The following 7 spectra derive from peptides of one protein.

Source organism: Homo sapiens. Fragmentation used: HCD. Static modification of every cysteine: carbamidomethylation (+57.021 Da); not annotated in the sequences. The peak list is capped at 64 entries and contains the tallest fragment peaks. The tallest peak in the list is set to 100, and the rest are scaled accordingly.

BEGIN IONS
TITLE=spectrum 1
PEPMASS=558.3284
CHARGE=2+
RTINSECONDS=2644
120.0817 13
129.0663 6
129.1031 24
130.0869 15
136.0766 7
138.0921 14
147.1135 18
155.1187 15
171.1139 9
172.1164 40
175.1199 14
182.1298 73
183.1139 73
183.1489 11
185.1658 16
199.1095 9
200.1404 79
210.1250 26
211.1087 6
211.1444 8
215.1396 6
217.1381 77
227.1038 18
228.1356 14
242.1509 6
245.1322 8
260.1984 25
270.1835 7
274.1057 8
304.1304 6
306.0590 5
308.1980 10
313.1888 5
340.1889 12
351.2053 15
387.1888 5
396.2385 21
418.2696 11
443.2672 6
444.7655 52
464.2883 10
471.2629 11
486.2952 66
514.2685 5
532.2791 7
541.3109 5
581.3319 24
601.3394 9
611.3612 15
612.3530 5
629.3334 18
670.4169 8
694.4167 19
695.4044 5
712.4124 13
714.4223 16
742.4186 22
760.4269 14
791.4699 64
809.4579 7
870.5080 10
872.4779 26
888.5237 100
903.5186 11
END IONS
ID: QVPPLYSALK
Match confidence: 0.99
Lower-ranked matches: none in contention
Fragment assignments: y1 = 147.1135; y2 = 260.1984; y4 = 418.2696; y5 = 581.3319; y6 = 694.4167; y7 = 791.4699; y7++ = 396.2385; y8 = 888.5237; y8++ = 444.7655; b2 = 228.1356; y1-H2O = 129.1031; y1-NH3 = 130.0869; y8-H2O = 870.5080; b2-H2O = 210.1250; b2-NH3 = 211.1087; a2 = 200.1404; int(PPL) = 308.1980; int(PPLY) = 471.2629; int(PLYSA) = 532.2791; int(PPLYSA) = 629.3334; imm Y = 136.0766

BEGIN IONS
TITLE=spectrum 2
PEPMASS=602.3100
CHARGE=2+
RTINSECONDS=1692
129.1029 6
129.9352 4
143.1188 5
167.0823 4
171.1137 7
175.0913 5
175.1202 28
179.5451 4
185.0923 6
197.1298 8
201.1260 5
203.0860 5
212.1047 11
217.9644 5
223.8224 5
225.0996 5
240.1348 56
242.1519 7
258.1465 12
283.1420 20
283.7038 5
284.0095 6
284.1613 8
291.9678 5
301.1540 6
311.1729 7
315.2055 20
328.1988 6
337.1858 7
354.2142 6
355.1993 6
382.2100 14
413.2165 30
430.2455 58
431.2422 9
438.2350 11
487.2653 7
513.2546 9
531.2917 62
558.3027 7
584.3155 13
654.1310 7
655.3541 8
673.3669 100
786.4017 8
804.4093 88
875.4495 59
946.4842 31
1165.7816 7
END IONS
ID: GTVAAMAATPSAR
Match confidence: 0.90
Lower-ranked matches: none in contention
Fragment assignments: y1 = 175.1202; y4 = 430.2455; y5 = 531.2917; y7 = 673.3669; y7++ = 337.1858; y8 = 804.4093; y9 = 875.4495; y10 = 946.4842; b3 = 258.1465; y4-NH3 = 413.2165; y6-H2O = 584.3155; y7-H2O = 655.3541; y8-H2O = 786.4017; b3-H2O = 240.1348; b4-H2O = 311.1729; b5-H2O = 382.2100; b6-H2O = 513.2546; int(VA-CO) = 143.1188; int(PS-H2O) = 167.0823; int(VA) = 171.1137; int(AM-CO) = 175.0913; int(PS) = 185.0923; int(TV) = 201.1260; int(AM) = 203.0860; int(VAA) = 242.1519

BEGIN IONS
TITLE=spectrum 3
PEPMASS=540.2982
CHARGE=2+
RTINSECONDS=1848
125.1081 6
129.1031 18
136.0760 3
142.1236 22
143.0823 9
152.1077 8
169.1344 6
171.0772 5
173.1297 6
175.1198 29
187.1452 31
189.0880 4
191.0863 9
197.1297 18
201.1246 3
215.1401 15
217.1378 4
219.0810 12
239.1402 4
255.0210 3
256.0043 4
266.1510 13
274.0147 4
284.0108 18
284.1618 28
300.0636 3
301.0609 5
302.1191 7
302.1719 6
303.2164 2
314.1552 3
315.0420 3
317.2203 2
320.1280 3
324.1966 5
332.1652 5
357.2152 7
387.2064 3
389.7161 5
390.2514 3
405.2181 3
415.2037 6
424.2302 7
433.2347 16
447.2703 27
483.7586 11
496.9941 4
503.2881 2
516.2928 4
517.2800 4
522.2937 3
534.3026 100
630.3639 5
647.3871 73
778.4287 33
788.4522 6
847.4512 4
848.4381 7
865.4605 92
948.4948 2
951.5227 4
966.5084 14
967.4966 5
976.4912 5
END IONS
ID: LTSMLSGSKR
Match confidence: 0.99
Lower-ranked matches: none in contention
Fragment assignments: y1 = 175.1198; y2 = 303.2164; y3 = 390.2514; y4 = 447.2703; y5 = 534.3026; y6 = 647.3871; y6++ = 324.1966; y7 = 778.4287; y7++ = 389.7161; y8 = 865.4605; y8++ = 433.2347; y9 = 966.5084; y9++ = 483.7586; b2 = 215.1401; b3 = 302.1719; y5-H2O = 516.2928; y5-NH3 = 517.2800; y6-NH3 = 630.3639; y8-H2O = 847.4512; y8-NH3 = 848.4381; y8-H2O++ = 424.2302; y9-H2O = 948.4948; b2-H2O = 197.1297; b3-H2O = 284.1618; b4-H2O = 415.2037; a2 = 187.1452; int(TS-H2O) = 171.0772; int(LS-CO) = 173.1297; int(TS) = 189.0880; int(SM-CO) = 191.0863; int(LS) = 201.1246; int(SM) = 219.0810; int(TSM-H2O) = 302.1191; int(SML-H2O) = 314.1552; int(TSM) = 320.1280; int(SML) = 332.1652

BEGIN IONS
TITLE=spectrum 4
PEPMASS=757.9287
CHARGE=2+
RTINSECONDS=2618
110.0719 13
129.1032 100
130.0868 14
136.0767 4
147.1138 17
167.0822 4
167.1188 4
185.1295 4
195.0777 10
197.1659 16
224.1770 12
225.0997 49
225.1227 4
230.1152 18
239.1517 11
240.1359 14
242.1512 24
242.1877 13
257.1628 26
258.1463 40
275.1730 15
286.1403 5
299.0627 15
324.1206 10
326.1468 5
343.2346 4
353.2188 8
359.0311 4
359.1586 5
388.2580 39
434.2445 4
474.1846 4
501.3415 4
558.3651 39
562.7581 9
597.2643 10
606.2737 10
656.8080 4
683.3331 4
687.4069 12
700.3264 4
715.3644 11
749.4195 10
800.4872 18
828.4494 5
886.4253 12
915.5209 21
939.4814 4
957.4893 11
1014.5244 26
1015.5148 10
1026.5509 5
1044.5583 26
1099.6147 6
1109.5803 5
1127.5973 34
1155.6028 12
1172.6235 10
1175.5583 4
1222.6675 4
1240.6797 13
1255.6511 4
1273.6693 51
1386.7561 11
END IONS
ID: KITQEDIEGILQK
Match confidence: 0.99
Lower-ranked matches: none in contention
Fragment assignments: y1 = 147.1138; y2 = 275.1730; y3 = 388.2580; y4 = 501.3415; y5 = 558.3651; y6 = 687.4069; y7 = 800.4872; y8 = 915.5209; y9 = 1044.5583; y10 = 1172.6235; y11 = 1273.6693; y12 = 1386.7561; b2 = 242.1877; b3 = 343.2346; b6 = 715.3644; b7 = 828.4494; b8 = 957.4893; b9 = 1014.5244; b10 = 1127.5973; b11 = 1240.6797; y1-H2O = 129.1032; y1-NH3 = 130.0868; y2-H2O = 257.1628; y2-NH3 = 258.1463; y9-H2O = 1026.5509; y10-NH3 = 1155.6028; y11-H2O = 1255.6511; b2-H2O = 224.1770; b8-H2O = 939.4814; b10-H2O = 1109.5803; b11-H2O = 1222.6675; precursor-NH3++ = 749.4195; int(TQ) = 230.1152; int(LQ) = 242.1512; int(TQE) = 359.1586; int(TQED) = 474.1846

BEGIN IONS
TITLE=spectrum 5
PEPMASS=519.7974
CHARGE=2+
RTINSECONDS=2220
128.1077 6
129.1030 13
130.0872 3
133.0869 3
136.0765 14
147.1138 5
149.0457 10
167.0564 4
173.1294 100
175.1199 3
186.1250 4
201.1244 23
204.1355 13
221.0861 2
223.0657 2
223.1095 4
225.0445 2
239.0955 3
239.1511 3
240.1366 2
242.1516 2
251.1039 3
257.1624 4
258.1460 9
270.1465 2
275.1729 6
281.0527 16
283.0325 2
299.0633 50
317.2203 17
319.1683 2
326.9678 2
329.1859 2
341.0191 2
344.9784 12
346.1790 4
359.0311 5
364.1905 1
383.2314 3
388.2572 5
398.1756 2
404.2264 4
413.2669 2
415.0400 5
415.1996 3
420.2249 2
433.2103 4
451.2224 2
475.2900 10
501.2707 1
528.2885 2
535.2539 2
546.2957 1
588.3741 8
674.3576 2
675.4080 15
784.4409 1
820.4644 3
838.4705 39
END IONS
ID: TVYSISLQK
Match confidence: 0.99
Lower-ranked matches: none in contention
Fragment assignments: y1 = 147.1138; y2 = 275.1729; y3 = 388.2572; y4 = 475.2900; y5 = 588.3741; y6 = 675.4080; y7 = 838.4705; b2 = 201.1244; b3 = 364.1905; b4 = 451.2224; y1-H2O = 129.1030; y1-NH3 = 130.0872; y2-H2O = 257.1624; y2-NH3 = 258.1460; y7-H2O = 820.4644; b3-H2O = 346.1790; b4-H2O = 433.2103; b5-H2O = 546.2957; a2 = 173.1294; int(YS-CO) = 223.1095; int(LQ) = 242.1516; int(YS) = 251.1039; int(SLQ) = 329.1859; imm Y = 136.0765

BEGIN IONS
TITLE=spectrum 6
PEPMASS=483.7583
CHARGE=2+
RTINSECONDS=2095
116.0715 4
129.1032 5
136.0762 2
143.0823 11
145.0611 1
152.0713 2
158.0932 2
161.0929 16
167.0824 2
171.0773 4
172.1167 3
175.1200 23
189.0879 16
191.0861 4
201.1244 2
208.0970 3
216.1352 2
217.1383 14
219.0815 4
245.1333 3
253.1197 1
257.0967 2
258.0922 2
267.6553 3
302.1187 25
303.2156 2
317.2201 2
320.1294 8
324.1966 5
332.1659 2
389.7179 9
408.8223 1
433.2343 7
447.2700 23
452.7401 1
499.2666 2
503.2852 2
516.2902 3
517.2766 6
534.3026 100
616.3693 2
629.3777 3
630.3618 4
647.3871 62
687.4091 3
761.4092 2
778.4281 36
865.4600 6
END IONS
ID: TSMLSGSKR
Match confidence: 0.99
Lower-ranked matches: none in contention
Fragment assignments: y1 = 175.1200; y2 = 303.2156; y4 = 447.2700; y5 = 534.3026; y5++ = 267.6553; y6 = 647.3871; y6++ = 324.1966; y7 = 778.4281; y7++ = 389.7179; y8 = 865.4600; y8++ = 433.2343; b2 = 189.0879; b3 = 320.1294; y1-NH3 = 158.0932; y5-H2O = 516.2902; y5-NH3 = 517.2766; y6-H2O = 629.3777; y6-NH3 = 630.3618; y7-NH3 = 761.4092; b2-H2O = 171.0773; b3-H2O = 302.1187; a2 = 161.0929; int(SG) = 145.0611; int(SM-CO) = 191.0861; int(LS) = 201.1244; int(SK) = 216.1352; int(ML-CO) = 217.1383; int(SM) = 219.0815; int(ML) = 245.1333; int(SML) = 332.1659

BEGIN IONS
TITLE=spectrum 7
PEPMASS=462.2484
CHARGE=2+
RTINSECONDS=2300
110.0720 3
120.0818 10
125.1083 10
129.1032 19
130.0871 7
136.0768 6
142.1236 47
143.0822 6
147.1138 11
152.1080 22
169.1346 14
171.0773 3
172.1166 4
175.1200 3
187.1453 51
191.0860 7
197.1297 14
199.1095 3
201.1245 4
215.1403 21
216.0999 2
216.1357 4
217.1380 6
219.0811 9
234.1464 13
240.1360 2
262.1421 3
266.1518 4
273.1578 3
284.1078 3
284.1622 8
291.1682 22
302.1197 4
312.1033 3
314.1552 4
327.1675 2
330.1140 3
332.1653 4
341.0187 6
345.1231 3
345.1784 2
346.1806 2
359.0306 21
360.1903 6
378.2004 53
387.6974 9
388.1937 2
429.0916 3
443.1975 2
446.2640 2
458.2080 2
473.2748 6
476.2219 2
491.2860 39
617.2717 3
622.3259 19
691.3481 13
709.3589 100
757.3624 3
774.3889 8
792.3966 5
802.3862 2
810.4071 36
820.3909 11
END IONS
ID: LTSMLSGSK
Match confidence: 0.99
Lower-ranked matches: none in contention
Fragment assignments: y1 = 147.1138; y2 = 234.1464; y3 = 291.1682; y4 = 378.2004; y5 = 491.2860; y6 = 622.3259; y7 = 709.3589; y8 = 810.4071; b2 = 215.1403; y1-H2O = 129.1032; y1-NH3 = 130.0871; y2-H2O = 216.1357; y3-H2O = 273.1578; y4-H2O = 360.1903; y5-H2O = 473.2748; y7-H2O = 691.3481; y7-H2O++ = 346.1806; y8-H2O = 792.3966; b2-H2O = 197.1297; b3-H2O = 284.1622; a2 = 187.1453; int(SM-CO) = 191.0860; int(LS) = 201.1245; int(SM) = 219.0811; int(SML-H2O) = 314.1552; int(SML) = 332.1653; int(LSGS) = 345.1784

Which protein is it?
Pseudouridylate synthase TRUB1 (TRUB1, Q8WWH5).

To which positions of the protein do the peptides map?
GTVAAMAATPSAR (26-38), LTSMLSGSK (139-147), LTSMLSGSKR (139-148), TSMLSGSKR (140-148), KITQEDIEGILQK (176-188), QVPPLYSALK (195-204), TVYSISLQK (229-237).

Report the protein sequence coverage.
16% coverage, from 55 of 349 residues.